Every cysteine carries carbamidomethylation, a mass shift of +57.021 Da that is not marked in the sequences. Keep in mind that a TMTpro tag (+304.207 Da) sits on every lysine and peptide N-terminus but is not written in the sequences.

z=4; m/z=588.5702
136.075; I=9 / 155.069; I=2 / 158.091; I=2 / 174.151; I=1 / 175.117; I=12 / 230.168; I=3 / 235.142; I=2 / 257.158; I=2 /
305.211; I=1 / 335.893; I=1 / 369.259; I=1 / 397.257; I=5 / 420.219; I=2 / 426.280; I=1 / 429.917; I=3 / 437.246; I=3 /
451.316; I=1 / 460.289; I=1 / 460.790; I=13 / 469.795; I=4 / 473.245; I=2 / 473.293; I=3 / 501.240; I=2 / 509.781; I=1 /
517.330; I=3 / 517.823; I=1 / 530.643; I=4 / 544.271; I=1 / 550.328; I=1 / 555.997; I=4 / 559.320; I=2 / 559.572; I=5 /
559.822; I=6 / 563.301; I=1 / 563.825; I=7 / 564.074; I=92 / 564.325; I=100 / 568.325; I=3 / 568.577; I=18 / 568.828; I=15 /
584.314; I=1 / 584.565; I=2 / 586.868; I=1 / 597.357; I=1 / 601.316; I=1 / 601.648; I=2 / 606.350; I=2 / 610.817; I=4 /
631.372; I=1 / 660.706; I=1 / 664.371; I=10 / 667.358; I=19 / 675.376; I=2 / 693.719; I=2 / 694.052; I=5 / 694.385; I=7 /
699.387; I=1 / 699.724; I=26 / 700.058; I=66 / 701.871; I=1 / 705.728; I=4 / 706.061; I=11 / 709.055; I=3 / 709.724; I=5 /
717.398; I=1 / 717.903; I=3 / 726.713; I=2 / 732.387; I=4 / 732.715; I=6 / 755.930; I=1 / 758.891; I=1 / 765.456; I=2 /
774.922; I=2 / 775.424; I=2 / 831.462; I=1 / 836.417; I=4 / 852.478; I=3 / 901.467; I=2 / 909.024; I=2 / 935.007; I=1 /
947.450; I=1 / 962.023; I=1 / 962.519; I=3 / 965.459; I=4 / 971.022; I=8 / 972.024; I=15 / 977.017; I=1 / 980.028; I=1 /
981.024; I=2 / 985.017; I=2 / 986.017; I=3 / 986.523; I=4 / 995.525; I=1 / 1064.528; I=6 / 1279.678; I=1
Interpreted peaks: imm. Y = 136.075, y1-NH3 = 158.091, y1 = 175.117, y2-NH3 = 257.158, cleaved tag = 305.211, b1^2 = 369.259, y3-NH3 = 420.219, b2^2 = 426.280, b5^3 = 429.917, y3 = 437.246, b3-H3PO4^2 = 460.790, b3^2 = 509.781, b4-H3PO4^2 = 517.330, y4 = 550.328, b9^3 = 563.301, parent-H3PO4^4 = 564.074, parent-H3PO4^4 13C = 564.325, parent-NH3^4 = 584.314, parent-NH3^4 13C = 584.565, b10^3 = 601.316, b10^3 13C = 601.648, y10^2 = 610.817, y5 = 664.371, y11^2 = 667.358, y12-H3PO4^2 = 701.871, y13-H3PO4^2 = 758.891, y7 = 836.417, b10-H3PO4^2 = 852.478, b10^2 = 901.467, b11-H3PO4^2 = 909.024, y8-H2O = 947.450, y8 = 965.459, y9 = 1064.528
Possible sequences:
  KNS(+79.97)LRVEGDNIYVR	99%
PTMs: phosphorylation on S3 | Error: -5.9 ppm | Precursor neutral mass: 2350.252 Da

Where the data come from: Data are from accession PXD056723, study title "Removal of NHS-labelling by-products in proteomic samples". The study covers Homo sapiens and Bos taurus. The sample: strain: Expi293; material: cell line tryptic peptides; treatment: pooled quench conditions; extract: phosphopeptide enriched (Zr IMAC); pooled channels: Tris, hydroxylamine, methylamine quench. The peptides result from digestion with trypsin. Instrument used: Orbitrap Ascend. Fragmentation used: HCD.